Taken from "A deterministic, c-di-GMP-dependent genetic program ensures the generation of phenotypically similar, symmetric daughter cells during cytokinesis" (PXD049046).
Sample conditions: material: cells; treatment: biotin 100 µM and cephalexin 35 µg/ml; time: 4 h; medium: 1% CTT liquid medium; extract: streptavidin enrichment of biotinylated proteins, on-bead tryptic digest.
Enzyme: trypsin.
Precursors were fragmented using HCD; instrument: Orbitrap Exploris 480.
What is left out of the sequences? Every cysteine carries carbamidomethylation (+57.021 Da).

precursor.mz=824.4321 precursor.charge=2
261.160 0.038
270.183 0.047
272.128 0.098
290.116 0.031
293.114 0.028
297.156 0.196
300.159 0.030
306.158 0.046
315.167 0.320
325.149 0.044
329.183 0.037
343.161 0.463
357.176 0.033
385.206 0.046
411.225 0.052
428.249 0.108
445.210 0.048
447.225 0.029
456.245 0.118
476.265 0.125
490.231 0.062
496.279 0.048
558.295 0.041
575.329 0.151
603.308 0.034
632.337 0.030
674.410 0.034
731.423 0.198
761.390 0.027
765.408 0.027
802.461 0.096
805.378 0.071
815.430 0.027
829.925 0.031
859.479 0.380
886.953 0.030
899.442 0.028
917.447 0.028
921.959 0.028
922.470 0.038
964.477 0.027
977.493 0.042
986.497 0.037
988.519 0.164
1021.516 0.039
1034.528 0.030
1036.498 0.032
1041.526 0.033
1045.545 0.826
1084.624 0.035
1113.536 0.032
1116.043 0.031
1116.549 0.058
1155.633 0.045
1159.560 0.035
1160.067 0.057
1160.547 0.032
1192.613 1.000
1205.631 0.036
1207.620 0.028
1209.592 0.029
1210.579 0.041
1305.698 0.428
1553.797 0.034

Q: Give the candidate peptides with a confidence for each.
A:
#1 ADGVIFGEGAGVVGLMR (99%)

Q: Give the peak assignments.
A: {"IF internal": 261.160, "GVI internal": 270.183, "y2": 306.158, "a4": 315.167, "b4-H2O": 325.149, "b4": 343.161, "DGVI internal": 385.206, "a5": 428.249, "IFGE internal": 447.225, "b5": 456.245, "y4": 476.265, "y5": 575.329, "b6": 603.308, "y6": 674.410, "y7": 731.423, "y8": 802.461, "precursor-H2O²⁺": 815.430, "y9": 859.479, "y10": 988.519, "y11": 1045.545, "y12": 1192.613, "y13": 1305.698}

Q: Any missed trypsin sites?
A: No.

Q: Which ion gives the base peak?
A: m/z 1192.613 is y12: the last 12 residues (FGEGAGVVGLMR), charge 1+.

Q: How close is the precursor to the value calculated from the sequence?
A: The deviation from the calculated m/z of 824.4298 is +2.8 ppm.